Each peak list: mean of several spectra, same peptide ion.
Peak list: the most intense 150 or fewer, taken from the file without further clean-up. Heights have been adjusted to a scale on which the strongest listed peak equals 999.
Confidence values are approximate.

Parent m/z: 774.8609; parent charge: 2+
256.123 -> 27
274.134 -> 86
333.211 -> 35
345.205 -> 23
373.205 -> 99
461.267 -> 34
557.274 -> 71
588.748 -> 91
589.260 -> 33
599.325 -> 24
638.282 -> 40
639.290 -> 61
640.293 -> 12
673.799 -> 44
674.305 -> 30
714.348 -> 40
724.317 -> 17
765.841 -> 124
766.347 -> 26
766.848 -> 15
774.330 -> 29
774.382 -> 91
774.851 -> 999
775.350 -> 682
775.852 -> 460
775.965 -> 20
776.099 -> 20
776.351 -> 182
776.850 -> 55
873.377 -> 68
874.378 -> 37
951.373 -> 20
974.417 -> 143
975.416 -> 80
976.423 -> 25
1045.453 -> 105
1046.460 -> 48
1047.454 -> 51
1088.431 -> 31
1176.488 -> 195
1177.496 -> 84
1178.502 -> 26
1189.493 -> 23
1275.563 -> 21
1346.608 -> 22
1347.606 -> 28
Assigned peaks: [(256.123, "b3-H2O+"), (274.134, "b3+"), (333.211, "y3+"), (345.205, "a4+"), (373.205, "b4+"), (461.267, "y5+"), (557.274, "b6-H2O+"), (588.748, "y11++"), (638.282, "y12++"), (673.799, "y13++"), (674.305, "y13++ M+1"), (724.317, "y14++"), (765.841, "precursor-H2O++"), (766.347, "precursor-H2O++ M+1"), (766.848, "precursor-H2O++ M+2"), (774.851, "precursor++"), (775.350, "precursor++ M+1"), (775.852, "precursor++ M+2"), (776.351, "precursor++ M+3"), (873.377, "y8+"), (874.378, "y8+ M+1"), (951.373, "b9+"), (974.417, "y9+"), (975.416, "y9+ M+1"), (976.423, "y9+ M+2"), (1045.453, "y10+"), (1046.460, "y10+ M+1"), (1047.454, "y10+ M+2"), (1088.431, "b10+"), (1176.488, "y11+"), (1177.496, "y11+ M+1"), (1178.502, "y11+ M+2"), (1275.563, "y12+"), (1346.608, "y13+"), (1347.606, "y13+ M+1")]
Leading candidate: TTAVMATC(+57.02)DHGAVSK
Posterior probability: 0.99
Alternatives: -
Molecular formula: C62H105N19O23S2; Backbone bonds with an ion: 10 of 14; Order not fixed by the main ion series: C8-D9, G11-A12, V13-K15

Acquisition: The sample analysed here came from Zea mays. Fragmentation = CID.